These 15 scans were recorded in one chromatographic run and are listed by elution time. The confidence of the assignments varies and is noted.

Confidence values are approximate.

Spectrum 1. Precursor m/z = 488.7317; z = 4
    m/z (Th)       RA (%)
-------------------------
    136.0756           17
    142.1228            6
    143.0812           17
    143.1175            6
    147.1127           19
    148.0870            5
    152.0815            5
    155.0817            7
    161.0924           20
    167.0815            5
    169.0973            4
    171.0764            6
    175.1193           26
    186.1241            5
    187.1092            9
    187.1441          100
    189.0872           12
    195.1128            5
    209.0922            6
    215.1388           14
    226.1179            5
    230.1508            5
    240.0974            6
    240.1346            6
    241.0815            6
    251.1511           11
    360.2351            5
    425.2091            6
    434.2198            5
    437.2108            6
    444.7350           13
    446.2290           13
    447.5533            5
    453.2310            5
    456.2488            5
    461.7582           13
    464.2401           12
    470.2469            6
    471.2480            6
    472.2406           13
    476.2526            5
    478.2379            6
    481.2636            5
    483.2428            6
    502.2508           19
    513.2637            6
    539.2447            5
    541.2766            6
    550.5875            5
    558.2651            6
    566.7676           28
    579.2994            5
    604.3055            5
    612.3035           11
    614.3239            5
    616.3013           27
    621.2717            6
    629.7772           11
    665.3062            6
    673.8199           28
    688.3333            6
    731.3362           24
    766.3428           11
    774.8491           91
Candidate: TLSTSDDVEDRENEKGR picked at isotope +1 (firm)
Calculated mass: 1949.8926 Da | Neutral mass: 1950.898 Da (M+1 peak)
Ions assigned:
175.1193,y1+
360.2351,y3+
444.7350,y7++
502.2508,y8++
566.7676,y9++
616.3013,y10++
673.8199,y11++
731.3362,y12++
774.8491,y13++
550.5875,y14+++
215.1388,b2+
558.2651,y9-NH3++
665.3062,y11-NH3++
766.3428,y13-NH3++
472.2406,b5-H2O+
187.1441,a2+
161.0924,int ST-CO
171.0764,int ST-H2O
186.1241,int KG
189.0872,int ST

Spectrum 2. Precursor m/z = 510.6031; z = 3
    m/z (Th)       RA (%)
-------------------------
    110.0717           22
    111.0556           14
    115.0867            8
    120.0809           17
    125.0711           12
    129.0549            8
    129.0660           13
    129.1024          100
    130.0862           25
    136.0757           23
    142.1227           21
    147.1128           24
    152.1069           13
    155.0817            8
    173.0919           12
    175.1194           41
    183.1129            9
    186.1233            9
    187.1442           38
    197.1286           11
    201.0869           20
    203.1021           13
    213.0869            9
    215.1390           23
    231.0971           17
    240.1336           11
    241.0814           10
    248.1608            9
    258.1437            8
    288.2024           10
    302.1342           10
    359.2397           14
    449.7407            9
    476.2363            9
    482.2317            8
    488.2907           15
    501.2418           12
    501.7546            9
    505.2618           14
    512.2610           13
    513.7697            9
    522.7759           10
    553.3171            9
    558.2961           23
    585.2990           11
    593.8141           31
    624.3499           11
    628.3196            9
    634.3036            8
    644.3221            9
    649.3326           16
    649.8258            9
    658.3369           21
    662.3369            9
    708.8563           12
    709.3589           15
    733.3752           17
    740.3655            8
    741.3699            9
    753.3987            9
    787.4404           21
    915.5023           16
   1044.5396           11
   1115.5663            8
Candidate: LTEAAEQNK[Carbamidomethyl]EAIR (fair)
Neutral mass: 1528.787 Da
Ions assigned:
175.1194,y1+
288.2024,y2+
359.2397,y3+
488.2907,y4+
787.4404,y6+
915.5023,y7+
1044.5396,y8+
522.7759,y8++
1115.5663,y9+
558.2961,y9++
593.8141,y10++
658.3369,y11++
708.8563,y12++
215.1390,b2+
449.7407,y7-NH3++
513.7697,y8-H2O++
585.2990,y10-NH3++
649.3326,y11-H2O++
649.8258,y11-NH3++
197.1286,b2-H2O+
187.1442,a2+
302.1342,int TEA
709.3589,y12++ isotope

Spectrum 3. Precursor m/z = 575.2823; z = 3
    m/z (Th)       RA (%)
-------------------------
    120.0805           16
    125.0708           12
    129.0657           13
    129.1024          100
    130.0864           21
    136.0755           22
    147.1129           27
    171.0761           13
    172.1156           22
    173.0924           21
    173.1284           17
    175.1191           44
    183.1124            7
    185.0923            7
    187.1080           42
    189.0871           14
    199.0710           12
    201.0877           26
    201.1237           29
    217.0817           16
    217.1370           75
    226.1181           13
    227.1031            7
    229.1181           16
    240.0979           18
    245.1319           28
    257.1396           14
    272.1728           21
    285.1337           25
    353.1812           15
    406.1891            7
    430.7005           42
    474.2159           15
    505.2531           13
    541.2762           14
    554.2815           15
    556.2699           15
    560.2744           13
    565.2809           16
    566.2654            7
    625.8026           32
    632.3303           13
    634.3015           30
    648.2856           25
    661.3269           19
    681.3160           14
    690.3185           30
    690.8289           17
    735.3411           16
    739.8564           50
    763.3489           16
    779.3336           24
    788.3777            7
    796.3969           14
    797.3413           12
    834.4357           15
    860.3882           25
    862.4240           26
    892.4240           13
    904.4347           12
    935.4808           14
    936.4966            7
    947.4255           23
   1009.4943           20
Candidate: MLVESGTTDKTSSPNR picked at isotope +1 (firm)
Calculated mass: 1721.8254 Da | Species: Homo sapiens | Neutral mass: 1722.825 Da (M+1 peak)
Ions assigned:
175.1191,y1+
661.3269,y6+
690.3185,y13++
739.8564,y14++
796.3969,y15++
245.1319,b2+
560.2744,b5+
625.8026,b12++
681.3160,y13-H2O++
217.1370,a2+

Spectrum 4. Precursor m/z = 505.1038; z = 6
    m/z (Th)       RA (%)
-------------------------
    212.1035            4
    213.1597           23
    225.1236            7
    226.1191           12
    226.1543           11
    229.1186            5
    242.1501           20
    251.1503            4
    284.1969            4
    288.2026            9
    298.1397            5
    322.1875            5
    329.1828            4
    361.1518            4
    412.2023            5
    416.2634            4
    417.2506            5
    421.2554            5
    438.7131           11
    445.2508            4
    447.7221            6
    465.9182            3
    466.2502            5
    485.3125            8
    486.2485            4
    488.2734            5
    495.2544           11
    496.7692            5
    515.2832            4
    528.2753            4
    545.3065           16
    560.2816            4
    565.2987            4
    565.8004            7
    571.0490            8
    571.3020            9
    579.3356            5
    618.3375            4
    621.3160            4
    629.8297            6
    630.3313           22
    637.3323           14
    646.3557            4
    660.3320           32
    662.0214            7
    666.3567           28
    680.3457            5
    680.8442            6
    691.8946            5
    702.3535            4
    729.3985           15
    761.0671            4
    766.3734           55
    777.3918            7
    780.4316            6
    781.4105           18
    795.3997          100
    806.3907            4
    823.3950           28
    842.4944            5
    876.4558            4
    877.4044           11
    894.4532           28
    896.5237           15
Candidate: unknown
Neutral mass: 3024.579 Da

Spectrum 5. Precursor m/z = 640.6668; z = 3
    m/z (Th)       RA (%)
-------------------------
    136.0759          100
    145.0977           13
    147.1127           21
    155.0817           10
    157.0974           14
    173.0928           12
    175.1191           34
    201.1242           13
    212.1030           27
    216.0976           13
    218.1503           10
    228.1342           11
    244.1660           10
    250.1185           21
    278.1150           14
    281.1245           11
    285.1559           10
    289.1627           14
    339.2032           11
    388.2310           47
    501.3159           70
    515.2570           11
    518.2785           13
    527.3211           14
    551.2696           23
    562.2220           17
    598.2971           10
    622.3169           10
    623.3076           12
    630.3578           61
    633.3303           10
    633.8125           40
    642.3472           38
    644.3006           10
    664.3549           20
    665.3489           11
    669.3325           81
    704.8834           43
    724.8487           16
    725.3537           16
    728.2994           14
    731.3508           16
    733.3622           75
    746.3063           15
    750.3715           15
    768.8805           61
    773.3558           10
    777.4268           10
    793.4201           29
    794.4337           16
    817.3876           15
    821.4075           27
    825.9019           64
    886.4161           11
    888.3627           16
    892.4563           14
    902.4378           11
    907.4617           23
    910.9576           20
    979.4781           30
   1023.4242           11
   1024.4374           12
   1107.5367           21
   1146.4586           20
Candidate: VGLNAQAAC[Carbamidomethyl]APR[Methyl]C[Carbamidomethyl]PAPPR (fair)
Neutral mass: 1918.979 Da
Ions assigned:
175.1191,y1+
518.2785,y9++
598.2971,y10++
633.8125,y11++
669.3325,y12++
733.3622,y13++
768.8805,y14++
825.9019,y15++
910.9576,y17++
157.0974,b2+
724.8487,y13-NH3++
817.3876,y15-NH3++
902.4378,y17-NH3++
285.1559,int GLN
725.3537,y13-NH3++ isotope

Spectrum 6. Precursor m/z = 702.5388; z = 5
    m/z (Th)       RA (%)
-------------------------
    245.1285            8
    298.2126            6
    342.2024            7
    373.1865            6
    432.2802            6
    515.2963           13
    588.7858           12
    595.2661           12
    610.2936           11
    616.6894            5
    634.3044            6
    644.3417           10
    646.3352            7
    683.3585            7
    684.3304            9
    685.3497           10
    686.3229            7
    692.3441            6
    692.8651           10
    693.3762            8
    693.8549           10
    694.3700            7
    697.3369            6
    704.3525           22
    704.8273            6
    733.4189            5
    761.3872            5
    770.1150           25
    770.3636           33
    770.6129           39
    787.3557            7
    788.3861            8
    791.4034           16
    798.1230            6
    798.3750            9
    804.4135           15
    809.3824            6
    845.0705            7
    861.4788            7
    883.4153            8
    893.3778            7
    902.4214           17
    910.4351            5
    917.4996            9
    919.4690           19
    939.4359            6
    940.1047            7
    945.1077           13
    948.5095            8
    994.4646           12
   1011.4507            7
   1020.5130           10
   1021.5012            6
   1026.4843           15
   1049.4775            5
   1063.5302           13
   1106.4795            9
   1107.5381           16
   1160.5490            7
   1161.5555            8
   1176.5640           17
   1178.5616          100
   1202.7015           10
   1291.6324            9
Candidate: TVTQPFQGDGRPC[Carbamidomethyl]PSLMDQSKPC[Carbamidomethyl]PVKPC[Carbamidomethyl]YR picked at isotope +2 (good)
Calculated mass: 3505.6363 Da | Species: Homo sapiens | Neutral mass: 3507.658 Da (M+2 peak)
Ions assigned:
595.2661,y4+
919.4690,y7+
1176.5640,y9+
588.7858,y9++
883.4153,y14++
1160.5490,y19++
845.0705,y21+++
902.4214,y23+++
945.1077,y24+++
1026.4843,y26+++
994.4646,b18++
809.3824,y13-NH3++
634.3044,b12-NH3++
1049.4775,b19-H2O++
373.1865,int QPF

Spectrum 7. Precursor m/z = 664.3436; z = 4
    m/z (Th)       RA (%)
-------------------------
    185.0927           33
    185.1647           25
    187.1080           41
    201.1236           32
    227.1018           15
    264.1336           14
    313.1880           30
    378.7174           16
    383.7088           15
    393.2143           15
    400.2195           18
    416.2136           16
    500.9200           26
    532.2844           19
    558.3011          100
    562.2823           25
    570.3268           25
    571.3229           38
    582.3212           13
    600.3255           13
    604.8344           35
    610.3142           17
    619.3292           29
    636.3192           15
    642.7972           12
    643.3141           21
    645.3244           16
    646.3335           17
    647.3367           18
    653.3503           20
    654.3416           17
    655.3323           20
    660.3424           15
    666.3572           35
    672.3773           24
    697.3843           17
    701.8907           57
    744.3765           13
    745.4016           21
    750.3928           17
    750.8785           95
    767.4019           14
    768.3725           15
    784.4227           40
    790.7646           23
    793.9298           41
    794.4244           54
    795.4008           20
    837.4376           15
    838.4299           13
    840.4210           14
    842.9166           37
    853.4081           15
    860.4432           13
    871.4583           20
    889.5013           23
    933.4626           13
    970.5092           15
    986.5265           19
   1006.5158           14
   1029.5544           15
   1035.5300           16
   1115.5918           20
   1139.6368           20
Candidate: VSPSKSPSLSPSPPS[Phospho]PLEKTPLGER (good)
Calculated mass: 2653.3364 Da | Species: Homo sapiens | Neutral mass: 2653.345 Da
Ions assigned:
571.3229,y5+
672.3773,y6+
1139.6368,y10+
570.3268,y10++
750.8785,y13++
500.9200,y13+++
842.9166,y15++
562.2823,y15+++
187.1080,b2+
970.5092,b10+
655.3323,y6-NH3+
604.8344,y11-H3PO4++
653.3503,y12-H3PO4++
701.8907,y13-H3PO4++
745.4016,y14-H3PO4++
793.9298,y15-H3PO4++
837.4376,y16-H3PO4++
1029.5544,y20-H3PO4++
666.3572,b7-NH3+
313.1880,int PSK
400.2195,int SPSK
794.4244,y15-H3PO4++ isotope

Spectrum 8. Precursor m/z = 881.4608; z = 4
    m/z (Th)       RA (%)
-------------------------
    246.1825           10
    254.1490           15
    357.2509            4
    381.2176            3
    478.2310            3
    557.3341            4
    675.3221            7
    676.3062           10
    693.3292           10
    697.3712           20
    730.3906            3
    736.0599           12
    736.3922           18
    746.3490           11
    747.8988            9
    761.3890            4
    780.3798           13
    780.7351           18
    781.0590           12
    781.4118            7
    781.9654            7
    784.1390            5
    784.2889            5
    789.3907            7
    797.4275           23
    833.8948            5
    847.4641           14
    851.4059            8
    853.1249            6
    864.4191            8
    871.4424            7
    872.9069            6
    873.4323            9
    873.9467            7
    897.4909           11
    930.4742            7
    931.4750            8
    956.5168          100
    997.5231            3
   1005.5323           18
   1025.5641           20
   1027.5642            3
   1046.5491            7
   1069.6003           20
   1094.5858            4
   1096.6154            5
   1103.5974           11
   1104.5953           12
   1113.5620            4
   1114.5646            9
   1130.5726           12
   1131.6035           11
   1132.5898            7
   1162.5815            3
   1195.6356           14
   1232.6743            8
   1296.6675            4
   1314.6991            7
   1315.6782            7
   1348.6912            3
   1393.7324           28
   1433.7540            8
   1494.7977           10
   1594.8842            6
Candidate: VTAINKYGPGEPSPVSETVVTPEAAPEKNPVDVK picked at isotope +3 (fair) or VTAIN[Deamidated]KYGPGEPSPVSETVVTPEAAPEKNPVDVK picked at isotope +2 (speculative)
A deamidated peptide is hard to tell from a heavier isotope of the unmodified one.
Species: Homo sapiens | Neutral mass: 3521.814 Da (M+3 peak)
Ions assigned for the leading candidate:
246.1825,y2+
557.3341,y5+
1025.5641,y9+
1096.6154,y10+
1296.6675,y12+
1393.7324,y13+
697.3712,y13++
1494.7977,y14+
747.8988,y14++
797.4275,y15++
897.4909,y17++
1005.5323,y19++
1103.5974,y21++
736.0599,y21+++
1195.6356,y23++
847.4641,b8+
1130.5726,b11+
1314.6991,b13+
1046.5491,y20-NH3++
1094.5858,y21-H2O++
254.1490,b3-H2O+
1113.5620,b11-NH3+
381.2176,int PSPV
736.3922,y21+++ isotope
1114.5646,b11-NH3+ isotope

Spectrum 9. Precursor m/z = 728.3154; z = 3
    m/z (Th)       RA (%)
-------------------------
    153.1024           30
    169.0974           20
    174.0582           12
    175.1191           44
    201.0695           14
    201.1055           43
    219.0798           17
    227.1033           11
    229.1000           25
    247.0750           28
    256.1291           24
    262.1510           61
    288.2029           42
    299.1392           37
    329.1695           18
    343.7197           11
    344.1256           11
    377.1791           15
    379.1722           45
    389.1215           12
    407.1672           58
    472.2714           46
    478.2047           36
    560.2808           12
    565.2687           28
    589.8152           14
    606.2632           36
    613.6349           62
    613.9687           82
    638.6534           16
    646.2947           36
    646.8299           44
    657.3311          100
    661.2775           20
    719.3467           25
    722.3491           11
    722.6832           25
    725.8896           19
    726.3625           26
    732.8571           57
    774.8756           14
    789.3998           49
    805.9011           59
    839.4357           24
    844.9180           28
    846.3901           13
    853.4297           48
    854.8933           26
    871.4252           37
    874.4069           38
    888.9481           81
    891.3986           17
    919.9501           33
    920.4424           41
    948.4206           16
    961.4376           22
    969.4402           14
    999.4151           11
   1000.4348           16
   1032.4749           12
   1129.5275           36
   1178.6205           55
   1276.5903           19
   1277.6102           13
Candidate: MDPMC[Carbamidomethyl]SGKPELLS[Phospho]PGQAER (firm)
Calculated mass: 2181.9258 Da | Species: Homo sapiens | Neutral mass: 2181.924 Da
Ions assigned:
175.1191,y1+
560.2808,y5+
657.3311,y6+
329.1695,y6++
1276.5903,y11+
774.8756,y14++
854.8933,y15++
646.2947,y17+++
247.0750,b2+
344.1256,b3+
839.4357,y8-H3PO4+
1178.6205,y11-H3PO4+
589.8152,y11-H3PO4++
722.3491,y13-H2O++
725.8896,y14-H3PO4++
805.9011,y15-H3PO4++
871.4252,y16-H3PO4++
919.9501,y17-H3PO4++
891.3986,b17-H3PO4++
219.0798,a2+
661.2775,int PMC[Carbamidomethyl]SGK

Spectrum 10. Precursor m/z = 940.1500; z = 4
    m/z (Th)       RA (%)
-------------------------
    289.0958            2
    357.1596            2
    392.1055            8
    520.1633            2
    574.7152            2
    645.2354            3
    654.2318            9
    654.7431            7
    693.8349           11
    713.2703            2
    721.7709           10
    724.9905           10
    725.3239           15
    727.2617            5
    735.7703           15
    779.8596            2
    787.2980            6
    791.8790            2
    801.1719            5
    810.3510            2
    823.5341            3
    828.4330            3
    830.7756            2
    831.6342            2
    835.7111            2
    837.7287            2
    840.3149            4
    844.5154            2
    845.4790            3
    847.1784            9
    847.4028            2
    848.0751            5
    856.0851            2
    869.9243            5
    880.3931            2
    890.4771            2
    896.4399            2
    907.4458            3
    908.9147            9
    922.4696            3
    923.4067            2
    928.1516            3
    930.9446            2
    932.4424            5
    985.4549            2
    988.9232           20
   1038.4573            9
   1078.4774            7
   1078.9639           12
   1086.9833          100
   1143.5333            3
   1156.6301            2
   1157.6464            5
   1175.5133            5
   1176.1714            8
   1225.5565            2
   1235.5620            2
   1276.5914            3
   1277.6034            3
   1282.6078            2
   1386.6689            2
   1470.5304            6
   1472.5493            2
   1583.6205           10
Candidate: C[Carbamidomethyl]AC[Carbamidomethyl]QFQC[Carbamidomethyl]HTNYIPVC[Carbamidomethyl]GSNGDTYQNEC[Carbamidomethyl]FLRR picked at isotope +2 (good)
Calculated mass: 3754.5592 Da | Neutral mass: 3756.571 Da (M+2 peak)
Ions assigned:
1386.6689,y10+
693.8349,y10++
779.8596,y12++
880.3931,y14++
908.9147,y15++
988.9232,y16++
1038.4573,y17++
1086.9833,y18++
724.9905,y18+++
1143.5333,y19++
1175.5133,y28+++
392.1055,b3+
520.1633,b4+
654.2318,b10++
1470.5304,b11+
735.7703,b11++
1583.6205,b12+
1078.4774,y18-NH3++
645.2354,b10-H2O++
727.2617,b11-NH3++
289.0958,int C[Carbamidomethyl]Q
357.1596,int PVC[Carbamidomethyl]
725.3239,y18+++ isotope

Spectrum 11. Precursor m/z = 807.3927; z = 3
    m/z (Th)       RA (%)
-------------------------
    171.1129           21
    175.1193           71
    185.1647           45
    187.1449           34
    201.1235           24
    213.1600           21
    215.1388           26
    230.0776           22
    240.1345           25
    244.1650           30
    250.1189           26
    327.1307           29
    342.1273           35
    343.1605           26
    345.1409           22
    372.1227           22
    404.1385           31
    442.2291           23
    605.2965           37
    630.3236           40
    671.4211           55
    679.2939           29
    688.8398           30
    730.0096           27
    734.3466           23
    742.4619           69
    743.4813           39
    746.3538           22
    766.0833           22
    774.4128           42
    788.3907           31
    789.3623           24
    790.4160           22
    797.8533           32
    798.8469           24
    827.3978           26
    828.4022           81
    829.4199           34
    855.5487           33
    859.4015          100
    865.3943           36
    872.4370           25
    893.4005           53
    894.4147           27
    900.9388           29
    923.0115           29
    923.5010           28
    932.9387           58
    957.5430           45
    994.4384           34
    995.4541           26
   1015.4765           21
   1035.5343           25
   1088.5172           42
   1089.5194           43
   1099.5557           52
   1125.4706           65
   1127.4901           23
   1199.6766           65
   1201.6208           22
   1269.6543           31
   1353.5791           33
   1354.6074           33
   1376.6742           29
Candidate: LVDNIFPEDPEDGLVKTNM[Oxidation]EK picked at isotope +1 (fair) or LVDN[Deamidated]IFPEDPEDGLVKTNM[Oxidation]EK (speculative)
A deamidated peptide is hard to tell from a heavier isotope of the unmodified one.
Neutral mass: 2419.156 Da (M+1 peak)
Ions assigned for the leading candidate:
1376.6742,y12+
688.8398,y12++
746.3538,y13++
859.4015,y15++
932.9387,y16++
213.1600,b2+
442.2291,b4+
827.3978,y15-CH4SO++
900.9388,y16-CH4SO++
185.1647,a2+

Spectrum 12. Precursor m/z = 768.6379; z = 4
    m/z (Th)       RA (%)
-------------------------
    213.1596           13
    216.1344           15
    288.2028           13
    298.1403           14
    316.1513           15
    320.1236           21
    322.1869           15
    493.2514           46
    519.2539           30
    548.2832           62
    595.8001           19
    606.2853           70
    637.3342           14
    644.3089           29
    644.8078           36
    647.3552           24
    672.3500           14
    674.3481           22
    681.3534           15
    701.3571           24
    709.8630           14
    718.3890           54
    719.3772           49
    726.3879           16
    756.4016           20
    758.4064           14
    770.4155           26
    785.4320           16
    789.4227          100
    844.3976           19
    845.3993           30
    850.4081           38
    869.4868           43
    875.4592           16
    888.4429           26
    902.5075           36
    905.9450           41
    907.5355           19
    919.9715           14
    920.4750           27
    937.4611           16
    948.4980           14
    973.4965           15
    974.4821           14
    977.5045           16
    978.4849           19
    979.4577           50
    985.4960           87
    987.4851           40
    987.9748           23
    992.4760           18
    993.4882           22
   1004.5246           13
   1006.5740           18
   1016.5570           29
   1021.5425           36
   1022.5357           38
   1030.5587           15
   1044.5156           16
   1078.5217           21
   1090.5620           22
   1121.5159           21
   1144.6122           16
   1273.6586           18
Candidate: AM[Oxidation]SRPILYSNW[Dioxidation]LSKDYIPVDQEELR (speculative)
Neutral mass: 3070.522 Da
Ions assigned:
288.2028,y2+
674.3481,y5+
888.4429,y7+
985.4960,y8+
493.2514,y8++
672.3500,b6+
785.4320,b7+
948.4980,b8+
905.9450,b15++
987.4851,b16++

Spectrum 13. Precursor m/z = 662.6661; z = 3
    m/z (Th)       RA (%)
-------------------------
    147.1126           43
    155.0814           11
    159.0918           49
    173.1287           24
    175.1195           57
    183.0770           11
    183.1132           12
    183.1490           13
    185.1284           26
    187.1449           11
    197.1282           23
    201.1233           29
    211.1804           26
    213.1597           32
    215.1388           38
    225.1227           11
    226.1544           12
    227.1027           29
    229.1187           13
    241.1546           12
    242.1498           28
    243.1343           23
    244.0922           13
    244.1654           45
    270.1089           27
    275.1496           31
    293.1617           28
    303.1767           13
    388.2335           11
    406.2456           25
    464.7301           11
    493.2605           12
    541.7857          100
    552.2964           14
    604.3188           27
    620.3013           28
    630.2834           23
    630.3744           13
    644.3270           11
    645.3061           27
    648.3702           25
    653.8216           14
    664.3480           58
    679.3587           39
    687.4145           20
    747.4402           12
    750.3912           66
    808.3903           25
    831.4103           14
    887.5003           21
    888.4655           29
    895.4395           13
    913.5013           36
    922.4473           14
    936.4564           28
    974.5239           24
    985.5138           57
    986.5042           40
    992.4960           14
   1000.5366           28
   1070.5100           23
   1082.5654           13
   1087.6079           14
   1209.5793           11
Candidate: YTSTLLPGDTWAQQTFR picked at isotope +1 (fair)
Neutral mass: 1984.976 Da (M+1 peak)
Ions assigned:
175.1195,y1+
750.3912,y6+
936.4564,y7+
1209.5793,y10+
653.8216,y11++
679.3587,b6+
645.3061,y11-NH3++
159.0918,imm W

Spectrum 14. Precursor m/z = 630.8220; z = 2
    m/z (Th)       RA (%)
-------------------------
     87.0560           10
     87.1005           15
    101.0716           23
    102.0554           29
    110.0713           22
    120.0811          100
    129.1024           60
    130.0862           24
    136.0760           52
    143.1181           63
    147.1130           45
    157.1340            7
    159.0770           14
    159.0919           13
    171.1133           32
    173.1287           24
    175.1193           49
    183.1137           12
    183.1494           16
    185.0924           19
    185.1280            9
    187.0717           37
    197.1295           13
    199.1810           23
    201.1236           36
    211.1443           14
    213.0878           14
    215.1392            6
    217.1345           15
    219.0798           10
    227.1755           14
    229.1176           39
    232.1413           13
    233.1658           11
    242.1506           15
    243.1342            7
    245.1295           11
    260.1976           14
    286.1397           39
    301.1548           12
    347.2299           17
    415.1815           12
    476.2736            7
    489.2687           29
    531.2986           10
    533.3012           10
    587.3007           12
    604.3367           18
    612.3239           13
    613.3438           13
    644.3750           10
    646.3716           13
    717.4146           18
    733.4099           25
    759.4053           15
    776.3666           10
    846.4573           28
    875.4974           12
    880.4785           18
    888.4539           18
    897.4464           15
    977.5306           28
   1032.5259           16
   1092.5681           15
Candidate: [Formyl]-SLGEEIQESLK (fair) or S[Formyl]LGEEIQESLK (speculative)
These differ only in where the modification sits.
Species: Homo sapiens | Neutral mass: 1259.629 Da
Ions assigned for the leading candidate:
147.1130,y1+
260.1976,y2+
347.2299,y3+
476.2736,y4+
604.3367,y5+
717.4146,y6+
846.4573,y7+
1032.5259,y9+
229.1176,b2+
286.1397,b3+
415.1815,b4+
129.1024,y1-H2O+
130.0862,y1-NH3+
587.3007,y5-NH3+
201.1236,a2+
101.0716,imm Q
102.0554,imm E

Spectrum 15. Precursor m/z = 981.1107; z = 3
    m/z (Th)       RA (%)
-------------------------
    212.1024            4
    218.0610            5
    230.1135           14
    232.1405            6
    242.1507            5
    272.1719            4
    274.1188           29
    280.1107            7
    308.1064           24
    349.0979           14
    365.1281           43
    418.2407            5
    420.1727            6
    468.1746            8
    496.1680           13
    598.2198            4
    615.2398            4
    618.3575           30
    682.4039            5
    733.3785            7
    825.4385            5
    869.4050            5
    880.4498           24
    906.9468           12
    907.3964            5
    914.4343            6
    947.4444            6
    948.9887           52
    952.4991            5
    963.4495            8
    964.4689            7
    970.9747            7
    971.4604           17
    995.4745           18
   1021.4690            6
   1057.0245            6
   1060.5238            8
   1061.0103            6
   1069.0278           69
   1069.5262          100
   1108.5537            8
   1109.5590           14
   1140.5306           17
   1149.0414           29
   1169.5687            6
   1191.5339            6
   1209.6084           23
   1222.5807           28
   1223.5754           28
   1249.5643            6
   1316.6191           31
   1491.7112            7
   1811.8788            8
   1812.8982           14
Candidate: FC[Carbamidomethyl]GMFC[Carbamidomethyl]PVEGSSENKTIDFDSLSVGR picked at isotope +2 (firm)
Calculated mass: 2938.2936 Da | Species: Mus musculus | Neutral mass: 2940.310 Da (M+2 peak)
Ions assigned:
232.1405,y2+
418.2407,y4+
618.3575,y6+
733.3785,y7+
880.4498,y8+
995.4745,y9+
1108.5537,y10+
1209.6084,y11+
1811.8788,y17+
970.9747,y18++
1069.0278,y20++
1149.0414,y21++
1222.5807,y22++
1316.6191,y24++
308.1064,b2+
365.1281,b3+
496.1680,b4+
869.4050,y16-NH3++
1060.5238,y20-NH3++
1140.5306,y21-NH3++
280.1107,a2+
468.1746,a4+
218.0610,int C[Carbamidomethyl]G
349.0979,int C[Carbamidomethyl]GM
1069.5262,y20++ isotope
1109.5590,y10+ isotope

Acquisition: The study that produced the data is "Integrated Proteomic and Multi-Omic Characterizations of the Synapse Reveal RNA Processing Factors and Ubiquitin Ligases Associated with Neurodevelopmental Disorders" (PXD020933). Species in the dataset: Homo sapiens and Mus musculus. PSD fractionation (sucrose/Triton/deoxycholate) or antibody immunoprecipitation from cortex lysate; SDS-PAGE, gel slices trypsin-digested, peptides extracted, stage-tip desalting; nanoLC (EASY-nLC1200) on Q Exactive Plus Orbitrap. Experimental condition: strain: hiPSC-derived induced neurons; material: induced neurons; time: 3 weeks; extract: postsynaptic density fraction. enzyme=trypsin. Fragmentation: HCD.